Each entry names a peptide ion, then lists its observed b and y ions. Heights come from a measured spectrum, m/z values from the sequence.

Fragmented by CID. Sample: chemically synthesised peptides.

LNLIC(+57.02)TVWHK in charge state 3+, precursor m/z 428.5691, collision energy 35
(228.134 160) b2, (341.218 50) b3, (415.703 250) y6²⁺
(470.251 50) y3, (472.245 280) y7²⁺, (528.787 999) y8²⁺
(569.319 30) y4, (585.808 529) y9²⁺, (670.367 20) y5
(830.398 20) y6

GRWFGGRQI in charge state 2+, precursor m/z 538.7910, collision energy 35
(214.130 30) b2, (260.160 30) y2, (331.164 10) b6²⁺
(400.209 40) b3, (409.214 130) b7²⁺, (416.262 20) y3
(432.230 60) y7²⁺, (473.283 999) y4, (510.280 70) y8²⁺
(530.305 619) y5, (547.278 20) b4, (604.299 30) b5
(661.320 20) b6, (677.373 50) y6, (817.422 40) b7
(863.452 70) y7, (945.480 40) b8

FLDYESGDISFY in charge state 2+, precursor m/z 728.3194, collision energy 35
(261.160 81) b2, (329.150 513) y2, (376.187 108) b3
(416.182 459) y3, (529.266 243) y4, (539.250 162) b4
(644.293 135) y5, (668.293 783) b5, (701.314 216) y6
(755.325 189) b6, (788.346 729) y7, (812.346 81) b7
(917.389 243) y8, (927.373 297) b8, (1040.457 999) b9
(1080.452 81) y9, (1127.489 432) b10, (1195.479 189) y10
(1274.558 621) b11

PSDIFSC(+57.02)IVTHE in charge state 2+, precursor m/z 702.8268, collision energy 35
(285.119 100) y2, (300.119 330) b3, (386.167 190) y3
(413.203 210) b4, (423.195 10) y7²⁺, (485.235 200) y4
(496.729 10) y8²⁺, (553.271 10) y9²⁺, (560.271 210) b5
(598.320 120) y5, (610.784 40) y10²⁺, (629.300 420) b11²⁺
(647.304 70) b6, (758.350 230) y6, (807.334 60) b7
(845.382 889) y7, (920.418 120) b8, (992.451 999) y8
(1019.487 120) b9, (1105.535 140) y9, (1120.534 80) b10
(1220.562 200) y10, (1257.593 20) b11, (1307.594 110) y11

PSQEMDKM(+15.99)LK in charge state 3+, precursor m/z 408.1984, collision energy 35
(147.113 79) y1, (185.092 26) b2, (260.197 79) y2
(268.167 53) y4²⁺, (391.201 263) y6²⁺, (442.193 158) b4
(482.199 158) b8²⁺, (519.752 158) y8²⁺, (535.327 79) y4
(538.741 158) b9²⁺, (563.268 999) y9²⁺, (573.234 53) b5
(650.354 79) y5, (688.261 53) b6, (816.356 26) b7
(910.437 26) y7

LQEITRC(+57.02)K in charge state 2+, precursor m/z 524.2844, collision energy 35
(242.150 318) b2, (307.143 66) y2, (339.192 22) y5²⁺
(371.193 209) b3, (403.713 143) y6²⁺, (451.232 33) b7²⁺
(463.245 121) y3, (467.742 209) y7²⁺, (484.277 66) b4
(564.292 318) y4, (585.324 22) b5, (677.376 373) y5
(741.425 99) b6, (806.419 999) y6, (901.456 99) b7
(934.477 33) y7

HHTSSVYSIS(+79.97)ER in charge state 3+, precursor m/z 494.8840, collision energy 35
(152.584 10) y2²⁺, (175.119 90) y1, (188.590 20) b3²⁺
(232.106 30) b4²⁺, (236.084 10) y3²⁺, (275.125 110) b2
(292.626 110) y4²⁺, (304.162 120) y2, (325.156 330) b6²⁺
(336.142 340) y5²⁺, (376.173 460) b3, (406.688 779) b7²⁺
(417.673 999) y6²⁺, (450.204 679) b8²⁺, (463.205 270) b4
(467.208 899) y7²⁺, (471.160 490) y3, (506.746 70) b9²⁺
(510.724 30) y8²⁺, (550.237 180) b5, (554.240 50) y9²⁺
(584.244 320) y4, (590.245 40) b10²⁺, (604.763 60) y10²⁺
(649.305 799) b6, (654.766 50) b11²⁺, (671.276 759) y5
(673.293 60) y11²⁺, (812.369 160) b7, (834.339 430) y6
(899.401 80) b8

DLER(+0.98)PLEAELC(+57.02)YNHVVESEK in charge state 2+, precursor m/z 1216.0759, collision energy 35
(363.187 40) y3, (492.230 70) y4, (591.298 140) y5
(690.367 100) y6, (827.426 90) y7, (854.425 30) b7
(925.463 10) b8, (941.469 150) y8, (958.957 999) y16²⁺
(1034.986 40) b17²⁺, (1037.499 120) y17²⁺, (1054.505 20) b9
(1102.020 30) y18²⁺, (1104.532 150) y9, (1143.023 20) b19²⁺
(1158.562 170) y19²⁺, (1167.589 80) b10, (1264.563 360) y10
(1377.647 280) y11, (1490.683 30) b12, (1506.689 220) y12
(1577.726 270) y13, (1604.726 10) b13, (1706.769 150) y14
(1741.785 20) b14, (1819.853 20) y15, (1840.853 60) b15
(1916.906 400) y16, (1939.922 40) b16

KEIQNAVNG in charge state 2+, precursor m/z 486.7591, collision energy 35
(190.082 390) y2, (258.145 10) b2, (289.151 60) y3
(342.687 120) b6²⁺, (360.188 40) y4, (371.229 90) b3
(392.222 360) b7²⁺, (449.243 709) b8²⁺, (474.231 90) y5
(499.287 100) b4, (602.289 50) y6, (613.330 70) b5
(684.367 300) b6, (715.373 20) y7, (783.436 999) b7

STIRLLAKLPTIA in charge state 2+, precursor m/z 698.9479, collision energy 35
(304.187 64) y3, (321.713 32) y6²⁺, (401.239 322) y4
(442.290 16) b8²⁺, (458.272 81) b4, (498.832 113) b9²⁺
(514.324 145) y5, (547.358 48) b10²⁺, (548.366 32) y10²⁺
(571.356 64) b5, (597.882 306) b11²⁺, (604.908 48) y11²⁺
(642.419 97) y6, (654.424 451) b12²⁺, (655.432 435) y12²⁺
(684.440 242) b6, (713.456 32) y7, (755.477 419) b7
(826.540 16) y8, (883.572 435) b8, (939.624 32) y9
(996.656 999) b9, (1093.709 16) b10, (1194.757 48) b11

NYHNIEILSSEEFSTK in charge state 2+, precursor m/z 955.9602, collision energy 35
(335.193 61) y3, (415.172 73) b3, (482.261 97) y4
(499.259 24) b8²⁺, (514.251 24) y9²⁺, (529.215 85) b4
(570.793 24) y10²⁺, (611.304 85) y5, (642.299 195) b5
(650.812 85) b11²⁺, (715.333 122) b12²⁺, (740.346 97) y6
(771.342 244) b6, (788.868 24) b13²⁺, (817.407 999) y14²⁺
(827.378 280) y7, (832.384 37) b14²⁺, (882.907 24) b15²⁺
(884.426 231) b7, (898.939 110) y15²⁺, (914.410 524) y8
(997.510 256) b8, (1027.494 414) y9, (1084.542 85) b9
(1140.578 292) y10, (1171.574 24) b10, (1269.621 536) y11
(1300.617 24) b11, (1382.705 207) y12, (1429.659 61) b12
(1496.748 414) y13, (1576.728 49) b13, (1633.807 49) y14
(1663.760 12) b14, (1764.807 12) b15

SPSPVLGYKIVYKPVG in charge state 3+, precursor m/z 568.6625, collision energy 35
(185.092 130) b2, (272.124 130) b3, (331.697 10) y6²⁺
(388.239 30) y7²⁺, (400.255 20) y4, (452.287 20) y8²⁺
(468.245 10) b5, (521.800 60) b10²⁺, (533.818 30) y9²⁺
(562.329 90) y10²⁺, (563.319 30) y5, (581.329 30) b6
(618.871 170) y11²⁺, (638.351 10) b7, (662.387 130) y6
(668.405 90) y12²⁺, (716.932 519) y13²⁺, (760.448 999) y14²⁺
(765.440 30) b14²⁺, (775.471 80) y7, (801.414 40) b8
(808.974 50) y15²⁺, (929.509 30) b9

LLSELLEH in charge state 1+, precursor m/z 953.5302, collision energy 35
(285.119 132) y2, (314.207 29) b3, (398.203 632) y3
(443.250 411) b4, (511.287 838) y4, (556.334 808) b5
(640.330 720) y5, (669.418 558) b6, (727.362 838) y6
(798.461 999) b7, (840.446 103) y7

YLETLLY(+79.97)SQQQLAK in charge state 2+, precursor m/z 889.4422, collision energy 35
(277.155 50) b2, (331.234 80) y3, (406.197 130) b3
(459.293 90) y4, (507.245 60) b4, (523.239 20) y8²⁺
(579.781 40) y9²⁺, (587.351 190) y5, (620.329 170) b5
(636.323 80) y10²⁺, (686.847 80) y11²⁺, (715.410 400) y6
(733.413 260) b6, (751.369 150) y12²⁺, (802.442 759) y7
(807.911 100) y13²⁺, (976.443 330) b7, (1045.471 999) y8
(1063.475 50) b8, (1158.555 769) y9, (1191.533 90) b9
(1271.640 300) y10, (1319.592 80) b10, (1372.687 230) y11
(1447.651 80) b11, (1501.730 10) y12, (1560.734 130) b12
(1614.814 20) y13, (1631.772 120) b13